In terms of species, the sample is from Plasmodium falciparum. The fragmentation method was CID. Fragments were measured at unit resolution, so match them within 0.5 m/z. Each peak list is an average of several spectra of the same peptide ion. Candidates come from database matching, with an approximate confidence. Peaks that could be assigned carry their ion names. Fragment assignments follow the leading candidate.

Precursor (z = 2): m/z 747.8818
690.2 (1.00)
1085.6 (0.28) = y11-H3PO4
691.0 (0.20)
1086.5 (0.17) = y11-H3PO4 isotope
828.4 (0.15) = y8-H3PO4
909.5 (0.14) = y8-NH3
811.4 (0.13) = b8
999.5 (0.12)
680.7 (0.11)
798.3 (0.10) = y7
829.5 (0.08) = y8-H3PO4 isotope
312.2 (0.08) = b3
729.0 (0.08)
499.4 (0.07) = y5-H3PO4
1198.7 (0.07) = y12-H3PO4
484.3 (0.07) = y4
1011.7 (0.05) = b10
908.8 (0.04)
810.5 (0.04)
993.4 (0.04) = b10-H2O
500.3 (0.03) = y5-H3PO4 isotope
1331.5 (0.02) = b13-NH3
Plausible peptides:
* TPLSGLQNSLS[+79.9663]GLK, fairly confident, 85%
* TPLSGLQNS[+79.9663]LSGLK, doubtful, 10%
Positional isomers that this scan does not fully resolve.
Chemical formula: C61H108N17O24P
Calculated monoisotopic mass: 1493.7491 Da
Bonds covered: 4 of 13